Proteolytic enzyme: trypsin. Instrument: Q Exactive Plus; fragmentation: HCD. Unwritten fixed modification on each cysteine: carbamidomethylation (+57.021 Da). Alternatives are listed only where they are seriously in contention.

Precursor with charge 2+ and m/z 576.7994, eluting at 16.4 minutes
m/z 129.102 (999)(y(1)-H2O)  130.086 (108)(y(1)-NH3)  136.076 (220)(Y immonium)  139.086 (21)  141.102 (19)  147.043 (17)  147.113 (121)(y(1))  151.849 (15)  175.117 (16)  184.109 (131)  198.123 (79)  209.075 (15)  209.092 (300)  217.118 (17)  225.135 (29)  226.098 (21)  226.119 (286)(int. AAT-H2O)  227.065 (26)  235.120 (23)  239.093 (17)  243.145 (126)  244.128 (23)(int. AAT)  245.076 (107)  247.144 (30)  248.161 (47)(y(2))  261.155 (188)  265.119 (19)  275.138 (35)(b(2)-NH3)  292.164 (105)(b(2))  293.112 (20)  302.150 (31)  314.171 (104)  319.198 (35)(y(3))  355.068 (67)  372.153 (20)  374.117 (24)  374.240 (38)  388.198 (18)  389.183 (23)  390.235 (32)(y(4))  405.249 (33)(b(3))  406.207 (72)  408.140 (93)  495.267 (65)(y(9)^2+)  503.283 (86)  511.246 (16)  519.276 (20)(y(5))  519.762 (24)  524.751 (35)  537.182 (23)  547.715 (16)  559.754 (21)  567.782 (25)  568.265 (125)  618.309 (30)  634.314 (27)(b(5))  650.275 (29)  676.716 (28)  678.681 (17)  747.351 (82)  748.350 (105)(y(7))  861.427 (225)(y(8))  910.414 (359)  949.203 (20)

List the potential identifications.
YKLNDEAATK - very high, 99%

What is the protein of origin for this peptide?
Myosin-2 heavy chain (mhcA, P08799), residues 1825 to 1834.